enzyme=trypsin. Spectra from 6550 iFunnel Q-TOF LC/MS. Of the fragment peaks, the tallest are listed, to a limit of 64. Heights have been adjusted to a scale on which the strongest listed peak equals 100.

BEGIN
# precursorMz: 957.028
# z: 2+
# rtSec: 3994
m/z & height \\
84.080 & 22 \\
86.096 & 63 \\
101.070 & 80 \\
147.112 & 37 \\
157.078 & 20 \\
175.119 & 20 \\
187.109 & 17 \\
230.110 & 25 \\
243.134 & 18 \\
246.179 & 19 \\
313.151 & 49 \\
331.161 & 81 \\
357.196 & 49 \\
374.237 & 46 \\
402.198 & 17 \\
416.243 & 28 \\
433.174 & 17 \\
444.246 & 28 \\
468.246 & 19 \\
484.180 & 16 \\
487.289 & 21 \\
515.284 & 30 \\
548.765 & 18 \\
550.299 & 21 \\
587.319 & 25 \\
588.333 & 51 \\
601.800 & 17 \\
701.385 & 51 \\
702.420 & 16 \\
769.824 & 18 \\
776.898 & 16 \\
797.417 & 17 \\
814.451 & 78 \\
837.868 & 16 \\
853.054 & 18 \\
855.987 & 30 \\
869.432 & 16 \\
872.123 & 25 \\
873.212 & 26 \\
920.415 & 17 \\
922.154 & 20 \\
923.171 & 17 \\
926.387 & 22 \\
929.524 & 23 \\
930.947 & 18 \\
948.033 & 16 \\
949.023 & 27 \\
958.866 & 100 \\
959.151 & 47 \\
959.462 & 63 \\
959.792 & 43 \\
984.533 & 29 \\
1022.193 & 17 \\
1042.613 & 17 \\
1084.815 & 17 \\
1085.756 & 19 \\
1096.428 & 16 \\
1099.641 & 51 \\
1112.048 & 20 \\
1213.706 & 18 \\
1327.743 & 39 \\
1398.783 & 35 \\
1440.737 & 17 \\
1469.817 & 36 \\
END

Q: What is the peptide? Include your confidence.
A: TTQIAADLGLDIIDVQVK [99%]

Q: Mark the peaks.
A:
- 147.112: y1
- 246.179: y2
- 374.237: y3
- 588.333: y5
- 929.524: y8
- 1042.613: y9
- 1099.641: y10
- 1327.743: y12
- 1398.783: y13
- 1469.817: y14
- 855.987: y16^2
- 331.161: b3
- 444.246: b4
- 515.284: b5
- 984.533: b10
- 1440.737: b14
- 313.151: b3-18
- 797.417: b8-17
- 487.289: a5
- 948.033: p-18^2
- 84.080: immonium K-17
- 86.096: immonium L/I
- 101.070: immonium Q

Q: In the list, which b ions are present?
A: b3, b4, b5, b10 and b14.

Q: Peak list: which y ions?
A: y1, y2, y3, y5, y8, y9, y10, y12, y13, y14 and y16.

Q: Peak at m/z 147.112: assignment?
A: Peak at m/z 147.112, assigned y1: the last residue (K), charge 1+.